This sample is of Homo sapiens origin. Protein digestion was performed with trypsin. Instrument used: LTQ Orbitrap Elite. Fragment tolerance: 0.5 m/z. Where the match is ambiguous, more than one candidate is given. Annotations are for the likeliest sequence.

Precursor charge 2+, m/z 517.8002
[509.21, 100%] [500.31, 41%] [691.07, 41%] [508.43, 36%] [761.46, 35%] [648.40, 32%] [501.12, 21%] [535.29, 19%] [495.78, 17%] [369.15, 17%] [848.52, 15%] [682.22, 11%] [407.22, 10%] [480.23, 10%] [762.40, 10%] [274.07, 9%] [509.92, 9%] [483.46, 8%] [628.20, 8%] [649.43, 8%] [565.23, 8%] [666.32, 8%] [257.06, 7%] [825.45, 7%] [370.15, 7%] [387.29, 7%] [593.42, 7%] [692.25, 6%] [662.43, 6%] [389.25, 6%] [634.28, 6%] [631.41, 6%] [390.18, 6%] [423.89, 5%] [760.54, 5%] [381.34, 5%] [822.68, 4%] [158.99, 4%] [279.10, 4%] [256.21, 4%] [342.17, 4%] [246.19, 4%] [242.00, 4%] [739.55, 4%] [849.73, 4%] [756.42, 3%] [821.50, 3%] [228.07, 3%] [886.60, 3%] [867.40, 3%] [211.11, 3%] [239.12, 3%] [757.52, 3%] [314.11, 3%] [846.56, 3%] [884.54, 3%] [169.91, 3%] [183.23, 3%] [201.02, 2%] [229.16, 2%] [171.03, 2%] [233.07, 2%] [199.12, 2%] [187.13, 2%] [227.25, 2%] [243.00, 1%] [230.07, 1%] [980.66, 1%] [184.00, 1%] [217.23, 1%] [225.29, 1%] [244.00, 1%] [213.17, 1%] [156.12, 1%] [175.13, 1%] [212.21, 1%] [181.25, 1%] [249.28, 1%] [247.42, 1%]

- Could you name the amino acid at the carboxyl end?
  The residue is lysine (K).

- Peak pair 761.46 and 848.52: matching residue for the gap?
  Observed 87.06, residue mass 87.03, matched to serine (S).

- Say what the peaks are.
  parent-H2O++ = 509.21, b4 = 500.31, y6 = 761.46, y5 = 648.40, y4 = 535.29, b3-H2O = 369.15, y7 = 848.52, y3 = 407.22, y6 M+1 = 762.40, b2 = 274.07, b5 = 628.20, y5 M+1 = 649.43, b3 = 387.29, y3-H2O = 389.25, y5-NH3 = 631.41, y6++ = 381.34, y2 = 279.10, b2-H2O = 256.21, a2 = 246.19, b6 = 756.42, b7-NH3 = 867.40, b7 = 884.54

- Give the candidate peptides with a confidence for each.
  WSLLQQQK[+4.0251]
Match confidence: 99%
Other possibilities: none

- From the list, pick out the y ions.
  y2, y3, y4, y5, y6 and y7.

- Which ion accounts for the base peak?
  Peak m/z 509.21 -> parent-H2O++: the whole peptide after loss of water.

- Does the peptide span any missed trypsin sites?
  No missed sites.

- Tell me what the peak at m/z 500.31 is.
  m/z 500.31: b4, the first 4 residues (WSLL), charge 1+.